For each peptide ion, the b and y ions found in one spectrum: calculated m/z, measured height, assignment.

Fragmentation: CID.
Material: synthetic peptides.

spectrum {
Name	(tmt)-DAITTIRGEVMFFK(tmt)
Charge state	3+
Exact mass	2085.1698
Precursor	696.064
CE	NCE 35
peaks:
Mz: 345.197; rel_int: 288; id: b1
Mz: 376.276; rel_int: 307; id: y1
Mz: 416.234; rel_int: 135; id: b2
Mz: 500.803; rel_int: 192; id: b7^2+
Mz: 515.286; rel_int: 38; id: y6^2+
Mz: 523.344; rel_int: 327; id: y2
Mz: 529.318; rel_int: 250; id: b3
Mz: 543.796; rel_int: 38; id: y7^2+
Mz: 593.835; rel_int: 365; id: b9^2+
Mz: 621.847; rel_int: 77; id: y8^2+
Mz: 630.366; rel_int: 230; id: b4
Mz: 643.369; rel_int: 135; id: b10^2+
Mz: 670.413; rel_int: 365; id: y3
Mz: 678.389; rel_int: 864; id: y9^2+
Mz: 708.890; rel_int: 135; id: b11^2+
Mz: 728.913; rel_int: 38; id: y10^2+
Mz: 731.414; rel_int: 173; id: b5
Mz: 779.437; rel_int: 269; id: y11^2+
Mz: 782.424; rel_int: 288; id: b12^2+
Mz: 801.453; rel_int: 327; id: y4
Mz: 835.979; rel_int: 230; id: y12^2+
Mz: 844.498; rel_int: 173; id: b6
Mz: 855.958; rel_int: 192; id: b13^2+
Mz: 871.497; rel_int: 999; id: y13^2+
Mz: 900.521; rel_int: 250; id: y5
Mz: 1029.564; rel_int: 58; id: y6
Mz: 1086.586; rel_int: 230; id: y7
Mz: 1186.663; rel_int: 19; id: b9
Mz: 1416.772; rel_int: 19; id: b11
}

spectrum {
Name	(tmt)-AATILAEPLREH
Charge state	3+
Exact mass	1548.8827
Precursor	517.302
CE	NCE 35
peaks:
Mz: 156.077; rel_int: 60; id: y1
Mz: 285.119; rel_int: 30; id: y2
Mz: 326.182; rel_int: 430; id: y5^2+
Mz: 372.244; rel_int: 30; id: b2
Mz: 390.704; rel_int: 20; id: y6^2+
Mz: 426.222; rel_int: 120; id: y7^2+
Mz: 441.220; rel_int: 40; id: y3
Mz: 473.292; rel_int: 120; id: b3
Mz: 482.764; rel_int: 100; id: y8^2+
Mz: 539.306; rel_int: 20; id: y9^2+
Mz: 554.305; rel_int: 60; id: y4
Mz: 586.376; rel_int: 679; id: b4
Mz: 589.830; rel_int: 20; id: y10^2+
Mz: 625.349; rel_int: 20; id: y11^2+
Mz: 633.393; rel_int: 90; id: b10^2+
Mz: 651.357; rel_int: 999; id: y5
Mz: 697.914; rel_int: 470; id: b11^2+
Mz: 699.460; rel_int: 430; id: b5
Mz: 770.497; rel_int: 210; id: b6
Mz: 780.400; rel_int: 180; id: y6
Mz: 851.437; rel_int: 160; id: y7
Mz: 899.540; rel_int: 160; id: b7
Mz: 964.521; rel_int: 10; id: y8
}

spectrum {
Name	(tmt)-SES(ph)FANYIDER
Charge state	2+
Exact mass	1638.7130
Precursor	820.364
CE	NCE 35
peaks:
Mz: 304.162; rel_int: 999; id: y2
Mz: 317.202; rel_int: 40; id: b1
Mz: 419.188; rel_int: 80; id: y3
Mz: 446.245; rel_int: 280; id: b2
Mz: 514.246; rel_int: 60; id: y8^2+
Mz: 532.273; rel_int: 60; id: y4
Mz: 597.745; rel_int: 20; id: y9^2+
Mz: 613.243; rel_int: 10; id: b3
Mz: 662.266; rel_int: 220; id: y10^2+
Mz: 695.336; rel_int: 290; id: y5
Mz: 760.312; rel_int: 110; id: b4
Mz: 809.379; rel_int: 140; id: y6
Mz: 831.349; rel_int: 70; id: b5
Mz: 880.416; rel_int: 210; id: y7
Mz: 945.392; rel_int: 150; id: b6
Mz: 1027.484; rel_int: 609; id: y8
Mz: 1108.455; rel_int: 120; id: b7
Mz: 1194.483; rel_int: 120; id: y9
Mz: 1221.539; rel_int: 210; id: b8
Mz: 1323.525; rel_int: 10; id: y10
Mz: 1336.566; rel_int: 779; id: b9
Mz: 1465.609; rel_int: 110; id: b10
}

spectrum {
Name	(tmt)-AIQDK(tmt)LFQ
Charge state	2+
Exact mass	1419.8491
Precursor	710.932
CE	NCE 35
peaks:
Mz: 294.145; rel_int: 10; id: y2
Mz: 301.207; rel_int: 130; id: b1
Mz: 414.291; rel_int: 100; id: b2
Mz: 440.260; rel_int: 30; id: y5^2+
Mz: 507.821; rel_int: 160; id: b5^2+
Mz: 542.350; rel_int: 80; id: b3
Mz: 560.832; rel_int: 30; id: y7^2+
Mz: 564.363; rel_int: 380; id: b6^2+
Mz: 637.897; rel_int: 999; id: b7^2+
Mz: 657.377; rel_int: 559; id: b4
Mz: 764.487; rel_int: 460; id: y4
Mz: 879.514; rel_int: 70; id: y5
Mz: 1007.572; rel_int: 120; id: y6
Mz: 1014.635; rel_int: 10; id: b5
Mz: 1120.656; rel_int: 100; id: y7
Mz: 1127.719; rel_int: 20; id: b6
Mz: 1274.787; rel_int: 10; id: b7
}

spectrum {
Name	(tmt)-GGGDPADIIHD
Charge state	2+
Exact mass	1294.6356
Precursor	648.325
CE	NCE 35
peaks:
Mz: 271.104; rel_int: 351; id: y2
Mz: 287.192; rel_int: 11; id: b1
Mz: 344.213; rel_int: 21; id: b2
Mz: 384.188; rel_int: 106; id: y3
Mz: 401.235; rel_int: 11; id: b3
Mz: 448.211; rel_int: 21; id: y8^2+
Mz: 476.722; rel_int: 74; id: y9^2+
Mz: 497.272; rel_int: 159; id: y4
Mz: 505.233; rel_int: 53; id: y10^2+
Mz: 516.262; rel_int: 999; id: b4
Mz: 581.806; rel_int: 797; id: b10^2+
Mz: 612.299; rel_int: 223; id: y5
Mz: 613.314; rel_int: 128; id: b5
Mz: 683.336; rel_int: 74; id: y6
Mz: 684.351; rel_int: 74; id: b6
Mz: 780.389; rel_int: 755; id: y7
Mz: 799.378; rel_int: 584; id: b7
Mz: 895.416; rel_int: 181; id: y8
Mz: 912.462; rel_int: 340; id: b8
Mz: 952.437; rel_int: 32; id: y9
Mz: 1025.547; rel_int: 861; id: b9
}